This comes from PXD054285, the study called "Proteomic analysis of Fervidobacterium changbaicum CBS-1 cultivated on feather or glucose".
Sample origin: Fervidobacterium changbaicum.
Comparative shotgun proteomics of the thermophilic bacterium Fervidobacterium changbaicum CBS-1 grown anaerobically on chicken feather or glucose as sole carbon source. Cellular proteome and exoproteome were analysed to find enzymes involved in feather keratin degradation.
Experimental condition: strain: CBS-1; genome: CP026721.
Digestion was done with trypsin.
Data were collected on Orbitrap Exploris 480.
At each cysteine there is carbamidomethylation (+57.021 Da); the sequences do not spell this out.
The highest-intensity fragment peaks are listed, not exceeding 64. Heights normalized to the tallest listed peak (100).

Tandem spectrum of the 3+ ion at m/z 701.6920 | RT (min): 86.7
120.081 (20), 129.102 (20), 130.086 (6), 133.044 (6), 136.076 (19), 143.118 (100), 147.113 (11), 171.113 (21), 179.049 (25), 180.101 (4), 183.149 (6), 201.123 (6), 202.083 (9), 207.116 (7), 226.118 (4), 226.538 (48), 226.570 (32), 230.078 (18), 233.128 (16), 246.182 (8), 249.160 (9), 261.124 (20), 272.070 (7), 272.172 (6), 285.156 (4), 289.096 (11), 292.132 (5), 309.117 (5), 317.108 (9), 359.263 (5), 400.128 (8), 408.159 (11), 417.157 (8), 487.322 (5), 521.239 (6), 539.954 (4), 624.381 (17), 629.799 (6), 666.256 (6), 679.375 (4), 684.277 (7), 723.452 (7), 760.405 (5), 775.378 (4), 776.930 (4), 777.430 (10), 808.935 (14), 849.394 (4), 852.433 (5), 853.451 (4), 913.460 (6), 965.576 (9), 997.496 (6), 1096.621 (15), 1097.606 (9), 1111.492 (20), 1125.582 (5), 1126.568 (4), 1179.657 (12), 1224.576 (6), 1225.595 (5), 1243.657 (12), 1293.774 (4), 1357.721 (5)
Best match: GINDSPYIM[+15.9949]MELVHQLVK
Match probability: 95%
Precursor mass error: +0.1 ppm
Backbone bonds with an ion: 13 of 17
Protein: L-lysine 2,3-aminomutase (ablA, A0ABX5QU99)
Protein positions: 266-283
Organism: Fervidobacterium changbaicum
Precursor neutral mass: 2102.054 Da
Assigned peaks:
m/z 143.118: a2
m/z 171.113: b2
m/z 129.102: y1-H2O
m/z 136.076: Imm-Y
m/z 624.381: y5
m/z 1096.621: y9
m/z 808.935: y13 2+
m/z 1179.657: y10-CH4SO
m/z 1243.657: y10
m/z 147.113: y1
m/z 965.576: y8
m/z 317.108: internal-NDS
m/z 246.182: y2
m/z 723.452: y6
m/z 130.086: y1-NH3
m/z 521.239: internal-PYIM[+15.9949]
m/z 487.322: y4
m/z 359.263: y3
m/z 760.405: y12 2+
m/z 285.156: b3
m/z 776.930: y13-CH4SO 2+